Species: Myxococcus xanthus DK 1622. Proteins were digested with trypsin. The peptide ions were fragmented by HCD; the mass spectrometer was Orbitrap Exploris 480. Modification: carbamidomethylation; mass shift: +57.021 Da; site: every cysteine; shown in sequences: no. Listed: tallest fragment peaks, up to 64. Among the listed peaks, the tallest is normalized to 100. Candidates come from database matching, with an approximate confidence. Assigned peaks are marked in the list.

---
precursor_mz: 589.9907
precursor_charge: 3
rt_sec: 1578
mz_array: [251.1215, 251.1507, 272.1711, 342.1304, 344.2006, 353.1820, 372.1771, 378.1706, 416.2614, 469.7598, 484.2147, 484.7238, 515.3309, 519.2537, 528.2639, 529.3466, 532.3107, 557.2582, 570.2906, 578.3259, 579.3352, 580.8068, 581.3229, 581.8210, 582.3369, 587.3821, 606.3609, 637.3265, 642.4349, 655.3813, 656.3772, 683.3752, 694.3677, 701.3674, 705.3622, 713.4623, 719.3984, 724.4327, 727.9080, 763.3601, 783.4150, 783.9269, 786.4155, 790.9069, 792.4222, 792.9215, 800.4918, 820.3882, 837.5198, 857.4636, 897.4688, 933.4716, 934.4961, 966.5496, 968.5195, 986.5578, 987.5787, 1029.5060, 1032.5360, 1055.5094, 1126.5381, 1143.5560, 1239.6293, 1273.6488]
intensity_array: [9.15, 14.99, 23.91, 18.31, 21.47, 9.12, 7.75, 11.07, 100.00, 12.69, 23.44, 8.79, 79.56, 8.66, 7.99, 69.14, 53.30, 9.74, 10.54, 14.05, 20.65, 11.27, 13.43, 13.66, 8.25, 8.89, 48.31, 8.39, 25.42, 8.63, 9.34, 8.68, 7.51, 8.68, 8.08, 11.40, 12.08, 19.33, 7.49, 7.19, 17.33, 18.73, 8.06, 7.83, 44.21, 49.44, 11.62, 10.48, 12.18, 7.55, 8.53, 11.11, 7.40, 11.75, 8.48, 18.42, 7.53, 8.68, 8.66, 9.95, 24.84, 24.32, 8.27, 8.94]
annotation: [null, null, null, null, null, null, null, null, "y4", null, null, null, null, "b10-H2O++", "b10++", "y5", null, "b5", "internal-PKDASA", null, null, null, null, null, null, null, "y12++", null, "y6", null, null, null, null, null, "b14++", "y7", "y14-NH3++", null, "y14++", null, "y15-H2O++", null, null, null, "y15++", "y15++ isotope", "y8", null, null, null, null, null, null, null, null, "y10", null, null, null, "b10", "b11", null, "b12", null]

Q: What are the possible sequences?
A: AIEQDPKDASALLGLAR, probability 99%
Probable second peptide in the scan: KLLDQGMAGDNIGALVR (3+), giving 515.3309 y5; 655.3813 b6; 786.4155 b7; 1029.5060 b10; 1143.5560 b11